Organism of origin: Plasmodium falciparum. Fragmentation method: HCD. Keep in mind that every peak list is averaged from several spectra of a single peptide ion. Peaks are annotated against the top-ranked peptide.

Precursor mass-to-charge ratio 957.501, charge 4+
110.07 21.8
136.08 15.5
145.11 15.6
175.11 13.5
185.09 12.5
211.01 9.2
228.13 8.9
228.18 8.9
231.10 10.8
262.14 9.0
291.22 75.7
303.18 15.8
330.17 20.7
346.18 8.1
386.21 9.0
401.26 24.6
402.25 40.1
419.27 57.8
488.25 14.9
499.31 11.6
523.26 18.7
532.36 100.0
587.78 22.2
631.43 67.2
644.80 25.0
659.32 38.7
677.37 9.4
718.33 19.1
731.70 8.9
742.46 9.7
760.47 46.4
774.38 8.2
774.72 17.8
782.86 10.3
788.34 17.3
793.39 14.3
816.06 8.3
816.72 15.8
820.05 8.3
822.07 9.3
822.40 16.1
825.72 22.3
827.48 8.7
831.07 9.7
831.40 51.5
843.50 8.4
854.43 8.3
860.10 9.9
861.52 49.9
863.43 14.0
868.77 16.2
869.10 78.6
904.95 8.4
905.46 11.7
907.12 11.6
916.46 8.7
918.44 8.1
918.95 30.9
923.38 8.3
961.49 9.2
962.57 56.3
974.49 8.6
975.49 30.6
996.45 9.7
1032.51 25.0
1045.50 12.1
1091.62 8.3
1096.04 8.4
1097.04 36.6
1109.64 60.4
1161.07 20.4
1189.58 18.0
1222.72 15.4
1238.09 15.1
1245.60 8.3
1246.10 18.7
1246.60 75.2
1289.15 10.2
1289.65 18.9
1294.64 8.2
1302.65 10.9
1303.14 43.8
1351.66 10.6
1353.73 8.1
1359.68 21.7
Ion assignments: 291.22: y_1 +K[+144.1021]; 419.27: y_2 +Q; 532.36: y_3 +I; 631.43: y_4 +V; 760.47: y_5 +E; 861.52: y_6 +T; 962.57: y_7 +T; 1109.64: y_8 +F; 1222.72: y_9 +L; 659.32: b_4; 330.17: b_4(2+); 916.46: b_7 +GTV; 1045.50: b_8 +E; 523.26: b_8(2+); 587.78: b_9(2+) +E; 644.80: b_10(2+) +N; 718.33: b_11(2+) +F; 782.86: b_12(2+) +E; 918.95: b_13(2+) +K[+144.1021]; 975.49: b_14(2+) +L; 1032.51: b_15(2+) +N; 1097.04: b_16(2+) +E; 731.70: b_16(3+); 1161.07: b_17(2+) +Q; 774.38: b_17(3+); 1189.58: b_18(2+) +G; 793.39: b_18(3+); 1246.60: b_19(2+) +N; 831.40: b_19(3+); 1303.14: b_20(2+) +L; 869.10: b_20(3+); 1359.68: b_21(2+) +L; 401.26: y_2-H2O; 402.25: y_2-NH3; 742.46: y_5-H2O; 843.50: y_6-H2O; 1091.62: y_8-H2O; 1238.09: b_19-NH3(2+); 1294.64: b_20-NH3(2+); 228.13: int LN; 231.10: int TE; 145.11: whole tag; 774.72: b_17(3+) isotope
Sequence: [+144.1021]-RNEDGTVEENFEK[+144.1021]LNEQGNLLFTTEVIQK[+144.1021]
ID confidence: 0.99
PTMs: an iTRAQ 4-plex tag on the N-terminus, an iTRAQ 4-plex tag on K13 and an iTRAQ 4-plex tag on K29
Explained intensity: 73%
Backbone bonds with an ion: 23 of 28
Order not shown by the fragments: R1-D4, G5-V7